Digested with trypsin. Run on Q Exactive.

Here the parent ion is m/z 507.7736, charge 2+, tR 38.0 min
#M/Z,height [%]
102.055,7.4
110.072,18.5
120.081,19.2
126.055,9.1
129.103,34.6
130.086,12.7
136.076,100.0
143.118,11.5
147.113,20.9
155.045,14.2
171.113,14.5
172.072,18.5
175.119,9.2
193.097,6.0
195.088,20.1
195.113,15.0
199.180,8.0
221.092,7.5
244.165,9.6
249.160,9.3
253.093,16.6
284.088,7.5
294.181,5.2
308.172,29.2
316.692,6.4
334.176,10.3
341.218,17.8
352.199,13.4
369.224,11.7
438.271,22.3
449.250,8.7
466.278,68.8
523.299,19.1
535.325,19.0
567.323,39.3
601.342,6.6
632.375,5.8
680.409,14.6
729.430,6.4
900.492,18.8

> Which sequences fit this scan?
1. GNELGHIFK (prob. 99%)

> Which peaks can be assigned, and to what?
m/z 102.055: E immonium
m/z 110.072: H immonium
m/z 120.081: F immonium
m/z 129.103: y(1)-H2O
m/z 130.086: y(1)-NH3
m/z 147.113: y(1)
m/z 155.045: b(2)-NH3
m/z 172.072: b(2)
m/z 284.088: b(3)-NH3
m/z 294.181: y(2)
m/z 601.342: y(5)
Another precursor seems to contribute: IGYITPPPR, 2+, precursor 507.29. Ions: b(2) 171.113, y(1) 175.119, b(3) 334.176, y(3) 369.224, y(4) 466.278, y(5) 567.323, y(6) 680.409, y(8) 900.492